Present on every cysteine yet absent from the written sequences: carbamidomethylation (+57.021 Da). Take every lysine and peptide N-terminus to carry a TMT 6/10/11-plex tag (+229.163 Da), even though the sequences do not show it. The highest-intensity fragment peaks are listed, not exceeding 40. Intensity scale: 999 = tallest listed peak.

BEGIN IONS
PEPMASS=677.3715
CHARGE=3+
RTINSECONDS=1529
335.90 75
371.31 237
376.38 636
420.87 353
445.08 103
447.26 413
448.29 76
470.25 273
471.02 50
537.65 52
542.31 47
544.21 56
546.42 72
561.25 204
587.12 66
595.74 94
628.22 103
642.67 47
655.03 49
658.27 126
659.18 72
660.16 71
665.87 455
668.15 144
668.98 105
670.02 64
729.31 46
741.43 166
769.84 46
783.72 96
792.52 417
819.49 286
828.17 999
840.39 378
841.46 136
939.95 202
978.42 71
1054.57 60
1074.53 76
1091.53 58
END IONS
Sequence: ALQQAVVDDDANNAK
How sure: firm, 99%
Modified residues: only the fixed ones
Molecular formula: C80[13C]8H146N22[15N]2O30
Theoretical neutral mass: 2029.0846 Da
Share of listed intensity explained: 71%
Bond coverage: 8 of 14
From protein: CD81 antigen (CD81, P60033)
Location: 130-144
Protein's organism: Homo sapiens
Precursor neutral mass: 2029.093 Da
Order not shown by the fragments: A1-Q3, Q4-A5, D9-N12
Peak identities: 371.31 (b5²⁺), 376.38 (y1), 420.87 (b6²⁺), 447.26 (y2), 448.29 (y2+i), 470.25 (b7²⁺), 542.31 (b3), 544.21 (y3-NH3), 546.42 (y8²⁺), 561.25 (y3), 595.74 (y9²⁺), 658.27 (y4-NH3), 659.18 (y4-NH3+i), 729.31 (y5-NH3), 741.43 (b5), 792.52 (b13²⁺), 828.17 (b14²⁺), 840.39 (b6), 841.46 (b6+i), 1054.57 (b8), 1074.53 (y8-NH3), 1091.53 (y8)

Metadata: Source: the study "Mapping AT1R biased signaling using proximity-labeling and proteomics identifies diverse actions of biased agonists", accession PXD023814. The biological material was derived from Homo sapiens. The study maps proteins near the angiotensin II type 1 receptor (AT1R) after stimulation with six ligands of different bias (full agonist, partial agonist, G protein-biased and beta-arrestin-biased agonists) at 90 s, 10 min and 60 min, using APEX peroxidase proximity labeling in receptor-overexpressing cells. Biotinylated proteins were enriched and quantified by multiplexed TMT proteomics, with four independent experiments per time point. The sample: material: cells (streptavidin-enriched proximity-labeled proteins); genotype: doxycycline-inducible AT1R-APEX overexpression; extract: biotin-streptavidin enrichment; method: TMT multiplexed labeling, Orbitrap. The enzyme used for digestion was trypsin. Fragmentation was done with CID. MS2 resolution: low (0.5 m/z tolerance).